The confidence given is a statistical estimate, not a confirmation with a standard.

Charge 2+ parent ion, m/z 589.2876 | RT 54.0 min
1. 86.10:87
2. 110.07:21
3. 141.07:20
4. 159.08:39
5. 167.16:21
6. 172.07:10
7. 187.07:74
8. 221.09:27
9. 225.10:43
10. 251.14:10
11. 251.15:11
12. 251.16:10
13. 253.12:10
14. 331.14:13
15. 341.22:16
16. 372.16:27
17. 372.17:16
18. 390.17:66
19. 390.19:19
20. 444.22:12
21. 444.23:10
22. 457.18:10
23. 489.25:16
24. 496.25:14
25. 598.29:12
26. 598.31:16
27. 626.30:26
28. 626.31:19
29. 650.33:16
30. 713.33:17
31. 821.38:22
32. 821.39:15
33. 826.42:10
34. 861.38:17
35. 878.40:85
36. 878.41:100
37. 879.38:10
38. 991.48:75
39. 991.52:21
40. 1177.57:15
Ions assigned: y2 at 253.12; y3 at 390.17; y5 at 650.33; y7 at 821.39; y8 at 878.41; y9 at 991.52; y9++ at 496.25; b2 at 187.07; y3-H2O at 372.16; y8-NH3 at 861.38; a2 at 159.08; immonium H at 110.07
Suggested sequence: GELGGNFLHSF, 99%
Formula: C54H76N14O16 | Calculated monoisotopic mass: 1176.5564 Da | Error: +3.6 ppm | Bonds covered: 6 of 10 | Source protein: Single-stranded DNA-binding protein 3 (SSBP3, Q9BWW4) | Organism: Homo sapiens | Observed mass: 1176.561 Da

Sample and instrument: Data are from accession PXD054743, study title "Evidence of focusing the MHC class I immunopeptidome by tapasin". The sample was sourced from Homo sapiens. These peptides were analyzed without prior protease digestion. What were the spectra measured on? TripleTOF 5600.